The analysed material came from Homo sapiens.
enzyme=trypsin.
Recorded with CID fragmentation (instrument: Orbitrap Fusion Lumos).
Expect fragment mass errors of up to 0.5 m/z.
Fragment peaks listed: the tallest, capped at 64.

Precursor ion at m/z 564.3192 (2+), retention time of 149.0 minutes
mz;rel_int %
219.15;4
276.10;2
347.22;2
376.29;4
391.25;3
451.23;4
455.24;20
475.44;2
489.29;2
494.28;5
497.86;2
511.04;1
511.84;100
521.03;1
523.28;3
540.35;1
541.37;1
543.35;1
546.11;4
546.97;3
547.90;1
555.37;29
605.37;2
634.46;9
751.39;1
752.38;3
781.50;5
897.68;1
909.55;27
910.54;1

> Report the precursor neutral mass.
Take the m/z, subtract 1.00728, multiply what remains by 2, and you get 1126.624 Da.

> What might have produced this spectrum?
(tmt)-QYIFQLS (near certain)

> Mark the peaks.
219.15: y2
347.22: y3
494.28: y4
634.46: b3
781.50: b4
909.55: b5
752.38: y6-H2O
555.37: prec-H2O++
910.54: b5 isotope

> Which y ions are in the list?
y2, y3 and y4.

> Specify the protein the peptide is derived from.
DNA topoisomerase 2-binding protein 1 (TOPBP1, Q92547), residues 1267 to 1273.